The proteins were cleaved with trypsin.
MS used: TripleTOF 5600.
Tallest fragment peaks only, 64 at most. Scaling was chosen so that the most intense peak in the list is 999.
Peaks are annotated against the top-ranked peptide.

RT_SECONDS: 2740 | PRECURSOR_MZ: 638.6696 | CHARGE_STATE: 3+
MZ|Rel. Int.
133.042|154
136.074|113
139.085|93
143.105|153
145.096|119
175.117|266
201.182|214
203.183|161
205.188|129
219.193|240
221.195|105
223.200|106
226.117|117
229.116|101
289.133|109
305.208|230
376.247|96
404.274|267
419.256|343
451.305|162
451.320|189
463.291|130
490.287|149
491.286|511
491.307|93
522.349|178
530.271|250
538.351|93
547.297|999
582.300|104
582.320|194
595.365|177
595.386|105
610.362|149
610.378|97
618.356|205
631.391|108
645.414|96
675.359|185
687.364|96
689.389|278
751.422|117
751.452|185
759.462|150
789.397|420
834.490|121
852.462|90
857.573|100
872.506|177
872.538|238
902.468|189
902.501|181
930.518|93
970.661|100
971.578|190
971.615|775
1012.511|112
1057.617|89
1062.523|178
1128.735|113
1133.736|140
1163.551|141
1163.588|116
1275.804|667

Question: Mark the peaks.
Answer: 175.117 y1+ +R | 547.297 y4+ +PQF | 675.359 y5+ +Q | 789.397 y6+ +N | 902.468 y7+ +I | 1062.523 y8+ +C(cam) | 1163.551 y9+ +T | 491.286 b1+ +(itraq8)-W | 751.452 b3+ +FL | 1012.511 b5+ +TC(cam) | 530.271 y4-NH3+ | 834.490 b4-H2O+ | 463.291 a1+ | 610.362 a2+ | 133.042 Imm-C(cam) | 305.208 tag ion

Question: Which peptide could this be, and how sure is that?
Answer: (itraq8)-WFLTC(cam)INQPQFR (0.99)

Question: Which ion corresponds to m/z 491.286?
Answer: The annotation at m/z 491.286 is b1+, which stands for the first residue (W), charge 1+.

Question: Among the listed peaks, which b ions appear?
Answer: b1, b3 and b5.